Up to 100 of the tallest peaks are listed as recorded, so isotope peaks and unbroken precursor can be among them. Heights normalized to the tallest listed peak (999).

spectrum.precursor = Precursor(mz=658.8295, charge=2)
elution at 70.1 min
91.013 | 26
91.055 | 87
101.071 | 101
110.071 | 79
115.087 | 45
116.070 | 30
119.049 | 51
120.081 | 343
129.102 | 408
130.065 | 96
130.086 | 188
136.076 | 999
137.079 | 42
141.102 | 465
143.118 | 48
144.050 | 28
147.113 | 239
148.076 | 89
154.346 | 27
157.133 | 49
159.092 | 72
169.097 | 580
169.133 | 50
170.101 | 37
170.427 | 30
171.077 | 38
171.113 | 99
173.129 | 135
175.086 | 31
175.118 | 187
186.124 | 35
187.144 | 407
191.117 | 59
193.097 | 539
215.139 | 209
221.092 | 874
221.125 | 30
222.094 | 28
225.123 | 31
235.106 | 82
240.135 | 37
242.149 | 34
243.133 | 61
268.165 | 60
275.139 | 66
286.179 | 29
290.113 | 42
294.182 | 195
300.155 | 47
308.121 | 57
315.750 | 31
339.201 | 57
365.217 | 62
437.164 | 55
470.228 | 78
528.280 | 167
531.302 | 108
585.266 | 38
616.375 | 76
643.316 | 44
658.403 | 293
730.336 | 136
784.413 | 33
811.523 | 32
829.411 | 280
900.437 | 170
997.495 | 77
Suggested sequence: YGVPAVSDYAFK
Estimated confidence: 0.99
Modified residues: none | Formula: C63H89N13O18 | Error: -0.3 ppm | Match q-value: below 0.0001 | Observed mass: 1315.644 Da | Residues the ladder does not order: Y1-G2
Explained peaks: imm. Y = 136.08, b2 = 221.09, internal-PA = 169.10, a2 = 193.10, internal-PA-CO = 141.10, y1-H2O = 129.10, imm. F = 120.08, y7 = 829.41, y1 = 147.11, y2 = 294.18, y1-NH3 = 130.09, y8 = 900.44, y4 = 528.28, y6 = 730.34, internal-AV = 171.11, internal-YA = 235.11, y9 = 997.50, y3 = 365.22, internal-VPA = 268.17, internal-SDYA = 437.16, internal-AV-CO = 143.12, y5 = 643.32, imm. Y iso1 = 137.08, internal-PA iso1 = 170.10, b2 iso1 = 222.09

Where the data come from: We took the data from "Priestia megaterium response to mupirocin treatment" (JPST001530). The material is from Priestia megaterium NBRC 15308 = ATCC 14581. Recorded for this sample: strain: NBRC 15308 (ATCC 14581). Proteins were cut into peptides with trypsin. Recorded on Q Exactive.